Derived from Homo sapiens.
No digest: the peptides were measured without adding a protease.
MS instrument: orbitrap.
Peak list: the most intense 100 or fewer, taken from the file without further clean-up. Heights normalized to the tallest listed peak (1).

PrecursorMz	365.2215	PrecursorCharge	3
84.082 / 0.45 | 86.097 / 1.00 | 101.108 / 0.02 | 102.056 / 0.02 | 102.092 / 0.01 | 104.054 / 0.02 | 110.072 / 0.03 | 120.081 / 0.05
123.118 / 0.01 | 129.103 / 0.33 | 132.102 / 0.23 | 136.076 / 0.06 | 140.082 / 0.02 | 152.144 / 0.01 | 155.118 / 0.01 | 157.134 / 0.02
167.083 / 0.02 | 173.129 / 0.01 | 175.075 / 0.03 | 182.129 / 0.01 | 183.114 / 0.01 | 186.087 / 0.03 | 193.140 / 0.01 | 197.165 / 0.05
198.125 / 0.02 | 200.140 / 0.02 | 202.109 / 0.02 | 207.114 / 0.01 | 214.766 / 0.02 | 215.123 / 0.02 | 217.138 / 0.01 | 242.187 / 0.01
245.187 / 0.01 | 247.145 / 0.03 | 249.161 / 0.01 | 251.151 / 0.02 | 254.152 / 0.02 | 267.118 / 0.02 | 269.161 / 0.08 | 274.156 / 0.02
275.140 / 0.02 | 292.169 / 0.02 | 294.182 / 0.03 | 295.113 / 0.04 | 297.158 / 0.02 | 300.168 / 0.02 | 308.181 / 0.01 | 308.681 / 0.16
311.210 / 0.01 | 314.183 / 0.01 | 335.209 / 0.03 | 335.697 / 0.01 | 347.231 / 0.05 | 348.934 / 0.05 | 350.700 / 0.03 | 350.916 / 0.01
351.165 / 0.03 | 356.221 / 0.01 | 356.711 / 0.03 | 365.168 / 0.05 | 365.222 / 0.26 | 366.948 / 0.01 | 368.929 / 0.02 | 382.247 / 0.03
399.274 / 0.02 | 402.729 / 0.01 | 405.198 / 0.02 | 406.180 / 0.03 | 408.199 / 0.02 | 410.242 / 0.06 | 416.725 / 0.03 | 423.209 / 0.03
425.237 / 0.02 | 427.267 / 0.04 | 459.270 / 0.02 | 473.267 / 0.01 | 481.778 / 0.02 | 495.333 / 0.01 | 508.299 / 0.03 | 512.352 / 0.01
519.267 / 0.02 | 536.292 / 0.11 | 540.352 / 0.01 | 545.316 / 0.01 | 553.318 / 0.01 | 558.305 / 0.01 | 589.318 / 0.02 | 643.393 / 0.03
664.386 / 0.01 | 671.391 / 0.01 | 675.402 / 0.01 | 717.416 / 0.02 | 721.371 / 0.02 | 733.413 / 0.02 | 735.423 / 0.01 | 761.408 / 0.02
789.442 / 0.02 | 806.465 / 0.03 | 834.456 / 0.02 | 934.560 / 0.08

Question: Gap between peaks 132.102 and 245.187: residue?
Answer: The match is leucine or isoleucine (L/I): gap 113.085, residue mass 113.084.

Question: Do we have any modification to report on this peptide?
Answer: No, none to report.

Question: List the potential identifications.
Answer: KYMLKANLI
Probability correct: 99%

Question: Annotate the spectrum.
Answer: imm. L/I (86.097), imm. K-17 (84.082), precursor(3+) (365.222), y1 (132.102), b4 (536.292), imm. Y (136.076), internal LKAN (427.267), b3 (423.209), a4 (508.299), b7-17(2+) (416.725), b3-17 (406.180), b7(2+) (425.237), b2-17 (275.140), b3-18 (405.198), b2 (292.169), imm. M (104.054), a1 (101.108), b4-17 (519.267), b2-18 (274.156), b8(2+) (481.778), internal YML (408.199), b6-18 (717.416), b6 (735.423), y2 (245.187), b8-17(2+) (473.267), internal KAN (314.183), b5 (664.386)

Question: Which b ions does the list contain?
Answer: b2, b3, b4, b5, b6, b7 and b8.